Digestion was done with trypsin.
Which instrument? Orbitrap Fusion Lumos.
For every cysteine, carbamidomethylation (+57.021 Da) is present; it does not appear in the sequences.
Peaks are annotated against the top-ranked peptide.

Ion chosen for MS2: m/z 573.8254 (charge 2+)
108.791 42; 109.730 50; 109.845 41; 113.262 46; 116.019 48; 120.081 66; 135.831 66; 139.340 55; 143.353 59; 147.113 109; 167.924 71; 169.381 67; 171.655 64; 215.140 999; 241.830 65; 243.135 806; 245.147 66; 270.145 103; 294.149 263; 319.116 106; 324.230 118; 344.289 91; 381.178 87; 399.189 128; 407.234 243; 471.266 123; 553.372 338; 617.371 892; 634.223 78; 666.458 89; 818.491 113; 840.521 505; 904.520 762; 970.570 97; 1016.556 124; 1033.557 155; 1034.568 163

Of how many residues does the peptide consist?
Number of residues: 10.

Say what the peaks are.
147.113 = y1 | 215.140 = a2 | 243.135 = b2 | 294.149 = y2 | 324.230 = int(LPL) | 399.189 = b4-H2O | 407.234 = y3 | 471.266 = int(PLLM[Oxidation]) | 553.372 = y5-CH4SO | 617.371 = y5 | 666.458 = y6-CH4SO | 840.521 = y8-CH4SO | 904.520 = y8 | 1033.557 = y9 | 1034.568 = y9 13C

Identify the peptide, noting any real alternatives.
#1 IESSLPLLM[Oxidation]K (prob. 0.99)

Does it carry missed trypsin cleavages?
No.

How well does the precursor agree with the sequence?
Calc. m/z 573.8256, error -0.3 ppm.